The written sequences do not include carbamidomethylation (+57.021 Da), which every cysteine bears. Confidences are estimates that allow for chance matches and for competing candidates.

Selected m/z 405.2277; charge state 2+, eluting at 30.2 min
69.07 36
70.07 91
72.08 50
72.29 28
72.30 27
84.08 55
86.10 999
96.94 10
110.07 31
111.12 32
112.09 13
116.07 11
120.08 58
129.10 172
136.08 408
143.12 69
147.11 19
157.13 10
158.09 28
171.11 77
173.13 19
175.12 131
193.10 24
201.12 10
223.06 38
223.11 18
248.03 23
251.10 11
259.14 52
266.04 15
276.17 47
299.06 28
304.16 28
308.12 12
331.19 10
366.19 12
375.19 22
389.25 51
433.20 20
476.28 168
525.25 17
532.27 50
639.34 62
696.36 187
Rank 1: LGYSITR
Estimated confidence: 99%
Calculated mass: 808.4443 Da
Cleavages seen: 6 of 6
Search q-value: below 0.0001
Taxon: Nitrospira moscoviensis
Observed mass: 808.441 Da
Peak annotations: 175.12: y1, 276.17: y2, 389.25: y3, 476.28: y4, 639.34: y5, 696.36: y6, 171.11: b2, 158.09: y1-NH3, 259.14: y2-NH3, 143.12: a2, 173.13: internal SI-CO, 201.12: internal SI, 223.11: internal YS-CO, 251.10: internal YS, 308.12: internal GYS, 86.10: imm L/I, 112.09: imm R-NH3, 136.08: imm Y

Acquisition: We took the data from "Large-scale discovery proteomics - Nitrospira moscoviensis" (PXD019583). The biological material was derived from Nitrospira moscoviensis. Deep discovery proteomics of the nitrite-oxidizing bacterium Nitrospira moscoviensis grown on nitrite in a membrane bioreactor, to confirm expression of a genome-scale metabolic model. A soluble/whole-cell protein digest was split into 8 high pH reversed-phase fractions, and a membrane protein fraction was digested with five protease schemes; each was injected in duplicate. Sample details: run type: fraction series; strain: M-1; genome: NZ_CP011801.1; material: cells; medium: NOB mineral salts medium with nitrite; setting: membrane bioreactor, steady state; extract: soluble protein fraction, high pH reversed-phase fractionated; fraction: high pH fraction 8. Proteins were subjected to digestion with trypsin. Instrument | Q Exactive.